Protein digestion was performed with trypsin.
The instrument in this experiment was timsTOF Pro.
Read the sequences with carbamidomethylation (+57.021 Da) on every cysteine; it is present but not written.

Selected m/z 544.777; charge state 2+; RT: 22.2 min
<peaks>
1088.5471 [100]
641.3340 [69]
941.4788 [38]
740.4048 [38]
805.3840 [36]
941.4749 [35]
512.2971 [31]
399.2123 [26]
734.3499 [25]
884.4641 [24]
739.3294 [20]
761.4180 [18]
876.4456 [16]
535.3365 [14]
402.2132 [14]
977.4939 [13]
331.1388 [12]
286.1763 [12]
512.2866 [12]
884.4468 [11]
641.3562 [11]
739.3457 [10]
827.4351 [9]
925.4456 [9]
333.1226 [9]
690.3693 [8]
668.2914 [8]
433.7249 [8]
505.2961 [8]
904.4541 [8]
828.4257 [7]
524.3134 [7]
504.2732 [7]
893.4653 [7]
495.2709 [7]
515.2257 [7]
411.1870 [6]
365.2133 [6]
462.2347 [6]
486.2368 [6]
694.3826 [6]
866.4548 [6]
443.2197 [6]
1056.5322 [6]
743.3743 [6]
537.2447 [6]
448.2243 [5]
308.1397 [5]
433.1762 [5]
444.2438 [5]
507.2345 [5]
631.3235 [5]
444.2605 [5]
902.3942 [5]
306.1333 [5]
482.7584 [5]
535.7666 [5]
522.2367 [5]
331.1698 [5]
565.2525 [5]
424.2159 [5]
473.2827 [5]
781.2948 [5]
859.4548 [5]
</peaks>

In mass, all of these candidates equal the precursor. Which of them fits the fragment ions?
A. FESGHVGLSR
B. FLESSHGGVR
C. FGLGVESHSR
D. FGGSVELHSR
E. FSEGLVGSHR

Answer: D
The matched b and y ions number 1 for A, 1 for B, 4 for C, 8 for D and 2 for E.

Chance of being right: 0.99
Peak identities: 399.21 is y3, 512.30 is y4, 641.33 is y5, 740.40 is y6, 827.44 is y7, 884.46 is y8, 941.48 is y9, 448.22 is b5, 495.27 is y4-NH3, 866.45 is y8-H2O, 433.72 is y8-H2O^2+, 462.23 is y9-H2O^2+, 331.14 is b4-H2O, 535.77 is parent-H2O^2+, 1088.55 is parent